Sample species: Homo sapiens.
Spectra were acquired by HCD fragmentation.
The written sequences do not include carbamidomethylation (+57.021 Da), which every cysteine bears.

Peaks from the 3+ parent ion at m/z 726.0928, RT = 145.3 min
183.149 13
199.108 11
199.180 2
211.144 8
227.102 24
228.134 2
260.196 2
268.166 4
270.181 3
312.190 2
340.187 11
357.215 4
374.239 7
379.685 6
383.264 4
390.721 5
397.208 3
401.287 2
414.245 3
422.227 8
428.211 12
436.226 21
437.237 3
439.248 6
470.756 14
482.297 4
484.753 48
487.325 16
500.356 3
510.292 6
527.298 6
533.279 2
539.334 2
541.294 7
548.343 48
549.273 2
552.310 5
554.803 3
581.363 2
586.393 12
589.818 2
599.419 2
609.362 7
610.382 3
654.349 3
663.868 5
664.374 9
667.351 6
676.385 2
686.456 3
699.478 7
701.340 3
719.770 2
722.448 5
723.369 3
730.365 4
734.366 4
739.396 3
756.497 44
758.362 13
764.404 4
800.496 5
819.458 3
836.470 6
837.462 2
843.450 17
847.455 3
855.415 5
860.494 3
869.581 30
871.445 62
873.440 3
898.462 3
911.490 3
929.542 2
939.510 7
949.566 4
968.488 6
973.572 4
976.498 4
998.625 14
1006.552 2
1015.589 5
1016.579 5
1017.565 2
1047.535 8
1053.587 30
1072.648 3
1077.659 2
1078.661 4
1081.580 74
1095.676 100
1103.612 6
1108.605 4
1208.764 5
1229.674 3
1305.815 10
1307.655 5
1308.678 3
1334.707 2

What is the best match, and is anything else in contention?
GLSRPSCLPLPELGLVLNLK
Match confidence: 0.99

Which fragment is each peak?
183.15	int. LP-28
199.11	int. PE-28
211.14	int. LP
227.10	int. PE
228.13	int. LN
260.20	y2
270.18	int. GLV
340.19	int. LPE
357.22	y3-17
374.24	y3
379.69	b7(2+)
383.26	int. LGLV
397.21	int. PELG
414.25	b4
436.23	b8(2+)
437.24	int. PLPE
484.75	b9(2+)
487.33	y4
510.29	int. PELGL
539.33	y10-18(2+)
541.29	b10(2+)
548.34	y10(2+)
586.39	y5
589.82	b11(2+)
609.36	int. PELGLV
699.48	y6
730.37	a7
739.40	b14(2+)
756.50	y7
758.36	b7
836.47	b16-18(2+)
843.45	a8
869.58	y8
871.45	b8
998.63	y9
1053.59	a10
1077.66	y10-18
1081.58	b10
1095.68	y10
1208.76	y11
1305.82	y12

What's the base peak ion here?
mz=1095.676; ion=y10; description=the last 10 residues (PELGLVLNLK), charge 1+

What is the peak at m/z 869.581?
The peak at m/z 869.581 belongs to y8, i.e. the last 8 residues (LGLVLNLK), charge 1+.

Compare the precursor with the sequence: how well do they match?
By calculation the m/z is 726.0889, which means an error of +5.3 ppm.

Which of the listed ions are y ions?
y2, y3, y4, y5, y6, y7, y8, y9, y10, y11 and y12.